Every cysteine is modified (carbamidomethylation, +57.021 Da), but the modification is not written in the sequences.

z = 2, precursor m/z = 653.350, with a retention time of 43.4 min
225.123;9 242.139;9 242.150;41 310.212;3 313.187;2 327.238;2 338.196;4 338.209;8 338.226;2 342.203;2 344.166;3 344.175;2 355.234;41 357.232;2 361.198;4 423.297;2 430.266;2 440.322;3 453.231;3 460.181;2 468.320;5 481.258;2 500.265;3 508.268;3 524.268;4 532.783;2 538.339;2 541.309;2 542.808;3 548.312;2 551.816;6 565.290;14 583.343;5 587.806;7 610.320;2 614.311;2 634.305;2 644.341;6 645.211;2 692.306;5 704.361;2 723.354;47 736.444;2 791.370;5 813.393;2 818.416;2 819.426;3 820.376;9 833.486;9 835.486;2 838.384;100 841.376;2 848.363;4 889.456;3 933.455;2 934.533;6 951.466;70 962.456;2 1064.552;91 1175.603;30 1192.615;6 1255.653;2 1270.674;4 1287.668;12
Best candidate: LQLIDASGFWR, probability 99%
PTMs: none | Calculated mass: 1304.6877 Da | Cleavages seen: 8 of 10 | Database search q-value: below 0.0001 | From protein: site-specific DNA-methyltransferase (adenine-specific) (CCNA_00656, A0A0H3C6A9) | Precursor neutral mass: 1304.685 Da
Fragment ions:
361.198,y2
508.268,y3
565.290,y4
723.354,y6
838.384,y7
951.466,y8
1064.552,y9
532.783,y9^2
1192.615,y10
242.150,b2
355.234,b3
468.320,b4
583.343,b5
344.175,y2-NH3
634.305,y5-H2O
820.376,y7-H2O
933.455,y8-H2O
524.268,y9-NH3^2
1175.603,y10-NH3
587.806,y10-H2O^2
225.123,b2-NH3
338.209,b3-NH3
327.238,a3
440.322,a4
644.341,p-H2O^2
342.203,LID internal

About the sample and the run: The sample material stems from Caulobacter vibrioides NA1000. Sample conditions: strain: NA1000; material: whole cells. Digestion was done with trypsin. Acquisition instrument: timsTOF Pro.